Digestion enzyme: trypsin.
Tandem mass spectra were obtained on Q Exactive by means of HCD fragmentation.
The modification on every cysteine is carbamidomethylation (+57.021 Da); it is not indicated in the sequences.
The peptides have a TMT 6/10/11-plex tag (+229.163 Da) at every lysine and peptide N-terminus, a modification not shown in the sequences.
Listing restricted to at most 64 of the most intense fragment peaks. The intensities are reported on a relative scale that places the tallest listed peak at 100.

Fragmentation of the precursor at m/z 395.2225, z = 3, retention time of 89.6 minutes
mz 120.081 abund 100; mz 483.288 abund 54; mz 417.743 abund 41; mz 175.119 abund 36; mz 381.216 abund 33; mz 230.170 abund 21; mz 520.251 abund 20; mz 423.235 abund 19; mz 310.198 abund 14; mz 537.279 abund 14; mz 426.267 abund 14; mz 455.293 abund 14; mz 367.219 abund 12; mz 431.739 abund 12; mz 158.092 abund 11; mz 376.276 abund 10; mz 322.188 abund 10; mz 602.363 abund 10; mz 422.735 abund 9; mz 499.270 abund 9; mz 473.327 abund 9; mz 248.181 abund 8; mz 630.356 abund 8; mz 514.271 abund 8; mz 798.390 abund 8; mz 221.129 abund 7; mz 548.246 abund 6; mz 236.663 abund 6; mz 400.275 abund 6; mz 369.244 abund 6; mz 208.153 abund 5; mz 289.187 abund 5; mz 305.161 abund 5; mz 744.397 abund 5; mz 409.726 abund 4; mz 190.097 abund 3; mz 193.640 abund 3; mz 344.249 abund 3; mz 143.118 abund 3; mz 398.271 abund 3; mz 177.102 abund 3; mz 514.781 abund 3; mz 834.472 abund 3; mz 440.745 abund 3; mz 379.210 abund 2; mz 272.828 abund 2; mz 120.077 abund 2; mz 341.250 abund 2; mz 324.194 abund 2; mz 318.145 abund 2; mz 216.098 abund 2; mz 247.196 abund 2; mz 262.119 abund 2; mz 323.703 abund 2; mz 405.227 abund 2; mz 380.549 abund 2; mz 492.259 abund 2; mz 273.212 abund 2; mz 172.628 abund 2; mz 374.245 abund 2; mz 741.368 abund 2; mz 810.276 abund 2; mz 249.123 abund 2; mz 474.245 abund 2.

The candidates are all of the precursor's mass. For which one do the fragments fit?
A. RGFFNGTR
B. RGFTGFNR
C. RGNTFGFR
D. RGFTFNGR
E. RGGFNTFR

E. Matched b and y ions: 4 for A, 4 for B, 7 for C, 4 for D and 10 for E.

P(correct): 0.99
Ion assignments:
m/z 120.081: immonium F
m/z 158.092: y1-NH3
m/z 175.119: y1
m/z 193.640: b1++
m/z 216.098: int. NT
m/z 221.129: int. TF-CO
m/z 230.170: tag ion
m/z 249.123: int. TF
m/z 262.119: int. FN
m/z 305.161: y2-NH3
m/z 322.188: y2
m/z 324.194: b4++
m/z 381.216: b5++
m/z 405.227: y3-H2O
m/z 422.735: b6-H2O++
m/z 423.235: y3
m/z 426.267: b2-NH3
m/z 431.739: b6++
m/z 483.288: b3-NH3
m/z 520.251: y4-NH3
m/z 537.279: y4
m/z 630.356: b4-NH3
m/z 741.368: y6
m/z 744.397: b5-NH3
m/z 798.390: y7